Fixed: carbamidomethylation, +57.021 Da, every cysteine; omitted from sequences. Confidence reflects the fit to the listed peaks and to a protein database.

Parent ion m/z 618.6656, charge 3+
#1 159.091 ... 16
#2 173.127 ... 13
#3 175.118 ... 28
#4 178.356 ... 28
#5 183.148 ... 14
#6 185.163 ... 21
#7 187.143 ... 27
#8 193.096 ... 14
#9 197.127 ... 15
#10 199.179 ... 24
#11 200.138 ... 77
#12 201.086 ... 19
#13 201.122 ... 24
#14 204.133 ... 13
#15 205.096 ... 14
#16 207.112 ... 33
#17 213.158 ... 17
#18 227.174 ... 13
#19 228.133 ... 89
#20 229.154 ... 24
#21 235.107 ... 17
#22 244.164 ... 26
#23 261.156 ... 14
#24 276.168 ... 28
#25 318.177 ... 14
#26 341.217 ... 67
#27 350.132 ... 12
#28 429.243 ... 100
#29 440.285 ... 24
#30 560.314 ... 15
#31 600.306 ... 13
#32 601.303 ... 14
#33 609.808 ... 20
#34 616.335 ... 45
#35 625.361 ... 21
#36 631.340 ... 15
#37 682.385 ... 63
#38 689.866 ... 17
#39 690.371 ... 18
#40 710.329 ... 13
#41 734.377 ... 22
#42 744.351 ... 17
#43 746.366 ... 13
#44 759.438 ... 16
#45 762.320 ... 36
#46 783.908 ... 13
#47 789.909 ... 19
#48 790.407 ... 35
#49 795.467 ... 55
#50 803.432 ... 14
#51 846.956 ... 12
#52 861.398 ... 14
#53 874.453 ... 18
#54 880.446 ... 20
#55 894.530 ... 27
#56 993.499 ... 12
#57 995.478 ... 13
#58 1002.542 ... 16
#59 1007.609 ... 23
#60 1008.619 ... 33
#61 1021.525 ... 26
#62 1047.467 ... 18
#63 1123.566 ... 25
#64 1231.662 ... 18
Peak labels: 204.133: y(2), 276.168: b(2), 318.177: y(3), 616.335: y(11)^2, 631.340: y(6), 689.866: y(12)^2, 690.371: y(12)^2 iso1, 759.438: y(7), 789.909: y(14)^2, 790.407: y(14)^2 iso1, 874.453: y(8), 1021.525: y(9), 1231.662: y(11)
Candidates:
1. FKAEFPIFDKVDVNGK (90%)
Calculated monoisotopic mass: 1852.9723 Da
Mass error: +1.4 ppm
Matched intensity: 18%
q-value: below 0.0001
Neutral mass: 1852.975 Da
Residues whose order the peaks leave open: F1-K2, A3-E4, P6-I7, V11-V13, G15-K16
Further peaks fit a co-eluting peptide: NILVIGPVPGQK [z=2] - 228.133: b(2), 341.217: b(3), 429.243: y(4), 440.285: b(4), 625.361: y(6), 682.385: y(7), 795.467: y(8), 894.530: y(9)

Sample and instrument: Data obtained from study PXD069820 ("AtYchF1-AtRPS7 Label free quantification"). Sampled organism(s): Arabidopsis thaliana. Experimental condition: material: whole seedlings; time: 11 days old. The proteins had been digested by trypsin. Spectra were acquired by HCD fragmentation; the instrument was Orbitrap Fusion Lumos.